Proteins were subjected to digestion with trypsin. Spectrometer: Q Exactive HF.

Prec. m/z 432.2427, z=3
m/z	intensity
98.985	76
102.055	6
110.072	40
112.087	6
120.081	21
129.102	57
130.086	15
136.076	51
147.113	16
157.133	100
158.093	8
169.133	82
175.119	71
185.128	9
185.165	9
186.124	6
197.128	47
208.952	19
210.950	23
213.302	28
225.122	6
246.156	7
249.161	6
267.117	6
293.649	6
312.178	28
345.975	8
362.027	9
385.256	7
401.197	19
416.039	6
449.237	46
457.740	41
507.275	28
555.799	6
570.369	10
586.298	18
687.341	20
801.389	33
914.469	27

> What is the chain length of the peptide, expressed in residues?
It contains 11 residues.

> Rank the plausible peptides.
* AIPVINTHHHR | almost certain, 99%

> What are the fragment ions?
175.119 -> y1, 312.178 -> y2, 449.237 -> y3, 225.122 -> y3 2+, 586.298 -> y4, 293.649 -> y4 2+, 687.341 -> y5, 801.389 -> y6, 401.197 -> y6 2+, 914.469 -> y7, 457.740 -> y7 2+, 507.275 -> y8 2+, 555.799 -> y9 2+, 185.128 -> b2, 158.093 -> y1-NH3, 157.133 -> a2, 169.133 -> int(PV-CO), 197.128 -> int(PV), 110.072 -> immonium H, 112.087 -> immonium R-NH3

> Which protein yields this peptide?
PH domain-containing protein (DPMN_066641, A0A9D3YVV5), residues 148 to 158.

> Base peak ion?
That peak, m/z 157.133, is a2: the first 2 residues (AI), charge 1+, minus CO.